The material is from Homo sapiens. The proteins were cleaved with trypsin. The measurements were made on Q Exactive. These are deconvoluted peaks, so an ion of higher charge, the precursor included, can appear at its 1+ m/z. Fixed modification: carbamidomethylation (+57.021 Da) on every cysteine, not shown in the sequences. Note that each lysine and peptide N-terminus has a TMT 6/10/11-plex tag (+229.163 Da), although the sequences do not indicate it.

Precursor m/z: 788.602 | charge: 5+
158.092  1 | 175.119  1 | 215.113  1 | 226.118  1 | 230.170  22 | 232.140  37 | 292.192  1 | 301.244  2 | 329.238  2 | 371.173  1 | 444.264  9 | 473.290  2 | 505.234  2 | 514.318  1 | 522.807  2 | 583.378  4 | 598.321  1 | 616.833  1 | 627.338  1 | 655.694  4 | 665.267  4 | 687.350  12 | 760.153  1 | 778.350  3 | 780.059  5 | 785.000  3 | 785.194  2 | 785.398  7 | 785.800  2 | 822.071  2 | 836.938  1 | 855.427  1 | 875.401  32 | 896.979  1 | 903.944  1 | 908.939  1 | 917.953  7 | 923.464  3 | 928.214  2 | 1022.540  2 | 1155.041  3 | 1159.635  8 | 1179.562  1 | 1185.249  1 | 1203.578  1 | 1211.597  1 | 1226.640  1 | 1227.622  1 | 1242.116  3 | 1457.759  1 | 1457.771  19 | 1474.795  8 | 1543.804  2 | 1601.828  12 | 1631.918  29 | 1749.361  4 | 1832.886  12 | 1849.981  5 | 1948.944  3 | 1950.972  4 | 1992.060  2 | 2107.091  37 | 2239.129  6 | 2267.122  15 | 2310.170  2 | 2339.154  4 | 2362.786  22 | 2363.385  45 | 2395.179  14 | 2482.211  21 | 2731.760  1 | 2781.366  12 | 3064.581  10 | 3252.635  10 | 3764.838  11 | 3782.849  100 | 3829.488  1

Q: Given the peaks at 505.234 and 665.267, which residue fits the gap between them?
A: The spacing comes out at 160.033. That corresponds to cysteine (C) with carbamidomethylation, residue mass 160.031.

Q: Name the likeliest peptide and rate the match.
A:
- VDQDKDKDCSLDCAGSPQKPLCASDGR: confident

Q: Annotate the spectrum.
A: 158.092 [y(1)-17]; 175.119 [y(1)]; 215.113 [y(2)-17]; 226.118 [internal PQ]; 230.170 [intact tag]; 232.140 [y(2)]; 301.244 [a(1)]; 329.238 [b(1)]; 371.173 [internal PLC]; 444.264 [b(2)]; 473.290 [internal DK]; 505.234 [y(5)]; 522.807 [b(5)^2]; 583.378 [internal PQK]; 616.833 [y(9)^2]; 665.267 [y(6)]; 687.350 [b(4)]; 778.350 [y(7)]; 780.059 [b(14)^3]; 785.000 [p-18^5]; 785.194 [p-17^5]; 785.398 [p-17^5 isotope]; 836.938 [y(14)^2]; 875.401 [y(8)]; 1159.635 [b(6)]; 1457.771 [y(11)]; 1601.828 [y(13)]; 1631.918 [b(8)]; 1832.886 [y(15)]; 1992.060 [b(11)]; 2107.091 [b(12)]; 2239.129 [a(13)]; 2267.122 [b(13)]; 2395.179 [b(15)]; 2482.211 [b(16)]; 3064.581 [b(19)]; 3252.635 [y(23)]; 3764.838 [b(26)]

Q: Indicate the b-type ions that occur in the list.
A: b1, b2, b4, b5, b6, b8, b11, b12, b13, b14, b15, b16, b19 and b26.